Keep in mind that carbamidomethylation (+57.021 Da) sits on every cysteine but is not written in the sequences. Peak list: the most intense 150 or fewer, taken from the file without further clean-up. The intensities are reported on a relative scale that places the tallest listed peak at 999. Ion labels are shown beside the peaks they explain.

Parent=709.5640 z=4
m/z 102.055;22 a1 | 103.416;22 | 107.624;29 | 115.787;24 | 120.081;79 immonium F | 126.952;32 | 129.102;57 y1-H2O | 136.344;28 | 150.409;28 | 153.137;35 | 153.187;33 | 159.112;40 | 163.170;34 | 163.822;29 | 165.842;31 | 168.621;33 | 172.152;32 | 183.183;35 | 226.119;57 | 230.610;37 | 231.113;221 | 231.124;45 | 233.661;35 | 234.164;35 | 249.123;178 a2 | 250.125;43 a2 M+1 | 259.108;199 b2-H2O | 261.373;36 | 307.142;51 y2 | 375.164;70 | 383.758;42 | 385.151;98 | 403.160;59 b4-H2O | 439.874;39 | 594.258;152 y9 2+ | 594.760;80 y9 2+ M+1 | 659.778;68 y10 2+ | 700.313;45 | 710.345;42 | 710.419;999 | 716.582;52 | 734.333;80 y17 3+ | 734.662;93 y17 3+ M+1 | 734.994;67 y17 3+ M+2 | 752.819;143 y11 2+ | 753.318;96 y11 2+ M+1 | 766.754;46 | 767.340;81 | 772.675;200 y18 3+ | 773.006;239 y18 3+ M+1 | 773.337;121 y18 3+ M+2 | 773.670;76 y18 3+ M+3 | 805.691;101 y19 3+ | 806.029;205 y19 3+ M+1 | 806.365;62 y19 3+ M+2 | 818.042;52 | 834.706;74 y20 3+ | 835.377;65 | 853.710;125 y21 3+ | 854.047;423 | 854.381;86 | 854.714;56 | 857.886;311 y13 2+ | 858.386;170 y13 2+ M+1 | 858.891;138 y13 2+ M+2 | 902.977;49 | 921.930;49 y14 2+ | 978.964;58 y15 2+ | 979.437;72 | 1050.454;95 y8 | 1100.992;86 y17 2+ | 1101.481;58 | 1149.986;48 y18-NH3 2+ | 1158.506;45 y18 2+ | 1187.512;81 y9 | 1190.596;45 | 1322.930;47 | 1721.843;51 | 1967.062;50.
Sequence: EFGSVDDENKPIWMHAEEREECK (99%)
Modifications: only the fixed ones
Elemental formula: C120H179N33O43S2
Theoretical neutral mass: 2834.2276 Da
Precursor mass error: -0.2 ppm
Explained intensity: 52%
Cleavages seen: 13 of 22
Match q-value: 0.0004
Protein match: Kinesin light chain 1 (KLC1, Q07866)
Stretches of unproven order: E1-F2, D7-E8, P11-I12, A16-E21, C22-K23

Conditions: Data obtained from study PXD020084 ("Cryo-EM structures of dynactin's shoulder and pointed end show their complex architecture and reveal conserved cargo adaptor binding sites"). Derived from Homo sapiens. Recorded for this sample: run type: fraction series; material: purified dynactin complex from brain; treatment: BS3 crosslinking; dose: 1.5 mM BS3; time: 2 hours crosslinking at 4 °C; extract: peptide size exclusion crosslink enrichment; fraction: SEC fraction 10. Digestion: trypsin. The data come from Orbitrap Fusion Lumos.